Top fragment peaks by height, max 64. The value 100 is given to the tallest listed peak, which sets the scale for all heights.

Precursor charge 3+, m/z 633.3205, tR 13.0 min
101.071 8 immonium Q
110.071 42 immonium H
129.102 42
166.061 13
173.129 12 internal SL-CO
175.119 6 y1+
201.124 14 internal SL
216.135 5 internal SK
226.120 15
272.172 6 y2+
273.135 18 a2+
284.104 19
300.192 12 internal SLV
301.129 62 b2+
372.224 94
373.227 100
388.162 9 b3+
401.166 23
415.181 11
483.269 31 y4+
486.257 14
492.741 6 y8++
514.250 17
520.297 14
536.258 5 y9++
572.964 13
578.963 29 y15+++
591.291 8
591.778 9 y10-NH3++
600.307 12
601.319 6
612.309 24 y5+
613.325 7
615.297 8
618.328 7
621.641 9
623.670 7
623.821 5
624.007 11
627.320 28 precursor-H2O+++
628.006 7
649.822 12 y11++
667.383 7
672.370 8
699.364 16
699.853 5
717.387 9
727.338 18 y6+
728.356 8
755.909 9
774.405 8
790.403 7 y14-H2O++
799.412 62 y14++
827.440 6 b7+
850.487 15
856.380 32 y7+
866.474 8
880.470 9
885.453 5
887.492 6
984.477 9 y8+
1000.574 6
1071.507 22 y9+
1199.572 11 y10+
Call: YHSLVVQSKEDEPNPR
Estimated confidence: 99%
Monoisotopic mass: 1896.9330 Da
Explained intensity: 47%
Bonds covered: 13 of 15
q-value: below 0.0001
Source protein: Anthranilate phosphoribosyltransferase (trpD, B2ULG6)
Protein positions: 128-143
Protein's organism: Akkermansia muciniphila
Neutral mass: 1896.940 Da

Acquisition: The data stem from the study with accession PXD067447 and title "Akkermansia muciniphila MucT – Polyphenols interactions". Sample species: Akkermansia muciniphila ATCC BAA-835. Recorded for this sample: strain: MucT (ATCC BAA-835); material: cells; medium: basal medium; treatment: vehicle control; time: 12 h. Peptides were produced with trypsin as the protease. Mass spectrometer: Orbitrap Exploris 480. Fragmentation method: HCD.